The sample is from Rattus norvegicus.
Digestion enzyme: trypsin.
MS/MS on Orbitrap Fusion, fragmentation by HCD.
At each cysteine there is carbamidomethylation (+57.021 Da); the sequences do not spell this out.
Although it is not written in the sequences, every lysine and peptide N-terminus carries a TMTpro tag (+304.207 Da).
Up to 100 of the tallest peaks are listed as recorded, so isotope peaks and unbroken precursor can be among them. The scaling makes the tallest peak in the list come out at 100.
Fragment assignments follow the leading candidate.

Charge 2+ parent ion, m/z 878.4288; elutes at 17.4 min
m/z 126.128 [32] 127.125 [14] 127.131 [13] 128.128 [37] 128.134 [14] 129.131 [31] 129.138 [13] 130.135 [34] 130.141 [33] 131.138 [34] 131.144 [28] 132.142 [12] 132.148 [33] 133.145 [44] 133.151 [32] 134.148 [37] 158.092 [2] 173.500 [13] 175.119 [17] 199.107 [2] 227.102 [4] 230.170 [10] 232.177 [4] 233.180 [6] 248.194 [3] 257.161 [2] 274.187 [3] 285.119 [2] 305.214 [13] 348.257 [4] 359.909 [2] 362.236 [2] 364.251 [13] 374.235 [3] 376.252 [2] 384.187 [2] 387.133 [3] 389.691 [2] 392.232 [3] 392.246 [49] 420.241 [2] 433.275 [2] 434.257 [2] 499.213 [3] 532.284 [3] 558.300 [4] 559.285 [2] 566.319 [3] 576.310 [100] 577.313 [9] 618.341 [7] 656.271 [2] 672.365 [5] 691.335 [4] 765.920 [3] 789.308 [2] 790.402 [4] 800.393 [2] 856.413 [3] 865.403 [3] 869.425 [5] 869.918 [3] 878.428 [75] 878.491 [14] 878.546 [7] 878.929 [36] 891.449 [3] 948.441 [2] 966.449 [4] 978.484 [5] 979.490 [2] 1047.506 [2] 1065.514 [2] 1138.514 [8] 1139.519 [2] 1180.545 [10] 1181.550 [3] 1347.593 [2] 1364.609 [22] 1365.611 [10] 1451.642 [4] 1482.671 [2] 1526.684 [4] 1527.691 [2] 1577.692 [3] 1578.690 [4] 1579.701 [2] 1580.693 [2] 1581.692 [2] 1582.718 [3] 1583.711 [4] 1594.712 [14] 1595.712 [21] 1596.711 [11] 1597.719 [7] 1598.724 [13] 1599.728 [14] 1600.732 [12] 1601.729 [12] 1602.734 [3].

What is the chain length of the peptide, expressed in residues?
14 residues in total.

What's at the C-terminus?
It is arginine (R).

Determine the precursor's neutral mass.
Taking the proton mass 1.00728 off the m/z and then multiplying by 2 gives 1754.843 Da.

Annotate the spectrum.
reporter ion at 126.128, reporter ion at 127.125, reporter ion at 127.131, reporter ion at 128.128, reporter ion at 128.134, reporter ion at 129.131, reporter ion at 129.138, reporter ion at 130.135, reporter ion at 130.141, reporter ion at 131.138, reporter ion at 131.144, reporter ion at 132.142, reporter ion at 132.148, reporter ion at 133.145, reporter ion at 133.151, reporter ion at 134.148, y1-NH3 at 158.092, y1 at 175.119, int PE-CO at 199.107, int PE at 227.102, y2-NH3 at 257.161, y2 at 274.187, intact tag at 305.214, a1 at 364.251, int PEC at 387.133, b1 at 392.246, y6-H2O at 558.300, y6-NH3 at 559.285, y6 at 576.310, y6 iso1 at 577.313, b3 at 618.341, y7 at 691.335, y8 at 790.402, b5 at 865.403, p-H2O^2+ at 869.425, p^2+ at 878.428, p^2+ iso1 at 878.929, y9 at 891.449, b6-H2O at 948.441, b6 at 966.449, y10 at 978.484, y10 iso1 at 979.490, b7-H2O at 1047.506, b7 at 1065.514, y11 at 1138.514, y11 iso1 at 1139.519, b8 at 1180.545, b8 iso1 at 1181.550, y13-NH3 at 1347.593, y13 at 1364.609, y13 iso1 at 1365.611, b12 at 1482.671

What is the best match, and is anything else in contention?
- SPECSTVDGGSTVR: confident, 99%

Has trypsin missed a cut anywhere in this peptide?
Zero.

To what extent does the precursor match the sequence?
The deviation from the calculated m/z of 878.4288 is 0.0 ppm.